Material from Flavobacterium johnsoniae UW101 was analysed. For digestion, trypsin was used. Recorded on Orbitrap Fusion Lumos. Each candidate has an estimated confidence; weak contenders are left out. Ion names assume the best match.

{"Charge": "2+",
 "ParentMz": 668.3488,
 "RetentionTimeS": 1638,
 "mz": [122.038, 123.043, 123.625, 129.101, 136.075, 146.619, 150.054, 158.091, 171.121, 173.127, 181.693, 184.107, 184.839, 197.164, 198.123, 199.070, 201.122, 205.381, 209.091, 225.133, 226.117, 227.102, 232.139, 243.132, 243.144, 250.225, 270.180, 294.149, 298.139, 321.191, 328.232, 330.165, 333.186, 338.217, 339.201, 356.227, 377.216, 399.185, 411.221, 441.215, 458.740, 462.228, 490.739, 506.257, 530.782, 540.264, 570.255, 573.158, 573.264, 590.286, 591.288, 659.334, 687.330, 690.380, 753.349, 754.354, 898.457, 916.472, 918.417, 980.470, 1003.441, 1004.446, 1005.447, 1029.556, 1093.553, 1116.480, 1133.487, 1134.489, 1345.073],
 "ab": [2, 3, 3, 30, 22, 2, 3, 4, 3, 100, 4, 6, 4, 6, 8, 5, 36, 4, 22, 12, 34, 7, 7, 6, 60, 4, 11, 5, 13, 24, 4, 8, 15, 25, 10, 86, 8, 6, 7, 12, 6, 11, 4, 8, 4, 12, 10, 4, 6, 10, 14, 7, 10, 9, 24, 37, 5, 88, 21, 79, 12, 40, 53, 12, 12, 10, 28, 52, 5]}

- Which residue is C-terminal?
  The residue is lysine (K).

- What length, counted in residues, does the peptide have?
  Its length is 11 residues.

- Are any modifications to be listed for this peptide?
  Yes, list oxidation on M10.

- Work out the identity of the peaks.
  [(294.149, "y2 +M(+15.99)K"), (441.215, "y3 +F"), (570.255, "y4 +E"), (980.470, "y8"), (490.739, "y8²⁺"), (1093.553, "y9 +I"), (243.144, "b2 +NK"), (356.227, "b3 +I"), (129.101, "y1-H2O"), (377.216, "y3-CH4SO"), (506.257, "y4-CH4SO"), (690.380, "y6-CH4SO"), (916.472, "y8-CH4SO"), (458.740, "y8-CH4SO²⁺"), (1029.556, "y9-CH4SO"), (225.133, "b2-H2O"), (226.117, "b2-NH3"), (338.217, "b3-H2O"), (339.201, "b3-NH3"), (328.232, "a3"), (298.139, "int. PEA"), (411.221, "int. IPEA"), (540.264, "int. PEAIE"), (687.330, "int. PEAIEF")]

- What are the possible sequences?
  1. NKIPEAIEFM(+15.99)K (0.99)
Further peaks fit a co-eluting peptide: SLESYYQETGR, charge 2, m/z 666.80; its peaks: b2 201.122, y2 232.139, b3 330.165, y3 333.186, y4 462.228, y5 590.286, y6 753.349, y8 1003.441